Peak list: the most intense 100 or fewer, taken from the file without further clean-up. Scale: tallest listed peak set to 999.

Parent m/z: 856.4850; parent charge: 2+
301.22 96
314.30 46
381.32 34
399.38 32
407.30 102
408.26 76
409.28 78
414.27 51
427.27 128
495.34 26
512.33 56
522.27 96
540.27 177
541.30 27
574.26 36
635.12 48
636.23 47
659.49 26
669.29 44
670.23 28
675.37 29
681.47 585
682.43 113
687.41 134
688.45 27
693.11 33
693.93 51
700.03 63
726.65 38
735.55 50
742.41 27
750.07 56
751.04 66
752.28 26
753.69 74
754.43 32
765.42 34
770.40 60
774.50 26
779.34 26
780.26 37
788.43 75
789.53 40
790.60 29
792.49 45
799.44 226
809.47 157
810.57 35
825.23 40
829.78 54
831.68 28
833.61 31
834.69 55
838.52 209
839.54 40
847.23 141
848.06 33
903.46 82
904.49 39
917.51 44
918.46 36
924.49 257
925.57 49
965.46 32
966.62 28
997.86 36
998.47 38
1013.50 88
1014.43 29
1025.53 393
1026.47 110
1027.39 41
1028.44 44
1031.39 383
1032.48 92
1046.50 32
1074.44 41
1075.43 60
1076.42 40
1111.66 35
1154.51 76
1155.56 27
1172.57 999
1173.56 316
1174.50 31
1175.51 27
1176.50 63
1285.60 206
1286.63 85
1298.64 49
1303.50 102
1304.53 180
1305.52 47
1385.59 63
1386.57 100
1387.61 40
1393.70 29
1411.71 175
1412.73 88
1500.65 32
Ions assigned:
301.22 → y3
409.28 → b4-H2O
414.27 → y4
427.27 → b4
512.33 → a5
522.27 → b5-H2O
540.27 → b5
541.30 → b5 iso1
669.29 → b6-H2O
681.47 → y7
682.43 → y7 iso1
687.41 → b6
688.45 → b6 iso1
770.40 → b7-H2O
788.43 → b7
789.53 → b7 iso1
809.47 → y8
810.57 → y8 iso1
847.23 → prec-H2O^2
903.46 → b8
904.49 → b8 iso1
924.49 → y9
925.57 → y9 iso1
1013.50 → b9-H2O
1025.53 → y10
1026.47 → y10 iso1
1031.39 → b9
1032.48 → b9 iso1
1154.51 → y11-H2O
1172.57 → y11
1173.56 → y11 iso1
1285.60 → y12
1286.63 → y12 iso1
1298.64 → b12
1393.70 → b13-H2O
1411.71 → b13
1412.73 → b13 iso1
Possible sequences:
- ELALIFTDQPGLLGPK [0.99]
Elemental formula: C80H130N18O23 | Calculated monoisotopic mass: 1710.9556 Da | Mass error: -0.1 ppm | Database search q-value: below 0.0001 | Observed mass: 1710.955 Da | Order not shown by the fragments: E1-L4, P10-L12, G14-K16

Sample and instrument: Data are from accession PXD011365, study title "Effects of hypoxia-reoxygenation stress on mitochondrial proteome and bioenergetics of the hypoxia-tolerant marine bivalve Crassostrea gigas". Sampled organism(s): Magallana gigas. Experimental condition: material: gill mitochondria; extract: phosphoprotein-enriched mitochondrial proteins. The sample was digested using trypsin. MS2 resolution: low (0.5 m/z tolerance).